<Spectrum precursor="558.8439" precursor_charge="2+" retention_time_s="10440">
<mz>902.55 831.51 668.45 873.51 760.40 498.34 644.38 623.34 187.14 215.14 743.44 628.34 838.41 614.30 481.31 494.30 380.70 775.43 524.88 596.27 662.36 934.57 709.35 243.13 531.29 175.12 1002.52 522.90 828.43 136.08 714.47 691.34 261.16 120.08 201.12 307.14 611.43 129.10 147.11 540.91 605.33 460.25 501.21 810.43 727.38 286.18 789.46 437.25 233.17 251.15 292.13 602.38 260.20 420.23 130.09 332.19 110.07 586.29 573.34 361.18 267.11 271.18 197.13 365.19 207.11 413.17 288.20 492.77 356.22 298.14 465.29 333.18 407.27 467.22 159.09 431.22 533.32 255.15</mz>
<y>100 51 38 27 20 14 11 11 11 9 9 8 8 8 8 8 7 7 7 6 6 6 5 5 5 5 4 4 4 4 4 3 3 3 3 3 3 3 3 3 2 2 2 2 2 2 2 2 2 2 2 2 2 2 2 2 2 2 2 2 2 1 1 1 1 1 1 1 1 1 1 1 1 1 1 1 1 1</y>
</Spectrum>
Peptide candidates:
1) TLAYGLPLIR - secure, 99%
PTMs: none | Precursor error: +2.7 ppm | Share of listed intensity explained: 49% | Source protein: RNA helicase (BN1205_052310, V4Z819) | Residues: 1024-1033 | Species: Toxoplasma gondii | Precursor neutral mass: 1115.673 Da
Fragment ions: {"175.12": "y1", "288.20": "y2", "498.34": "y4", "611.43": "y5", "668.45": "y6", "831.51": "y7", "902.55": "y8", "215.14": "b2", "286.18": "b3", "271.18": "y2-NH3", "481.31": "y4-NH3", "197.13": "b2-H2O", "187.14": "a2", "292.13": "AYG internal", "136.08": "immonium Y"}

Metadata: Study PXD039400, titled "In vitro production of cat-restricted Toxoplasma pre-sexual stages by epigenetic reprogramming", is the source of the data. Species in the dataset: Homo sapiens and Toxoplasma gondii RH. Sample details: strain: RH AP2XII-1 mAID / AP2XI-2 mAID; material: infected human foreskin fibroblast cells; genotype: AP2XII-1 and AP2XI-2 conditional double knockdown (auxin-inducible degron); treatment: indole-3-acetic acid (AP2 depletion); time: 48 h; medium: DMEM with 10% fetal bovine serum. Proteins were digested with trypsin. Run on Q Exactive HF.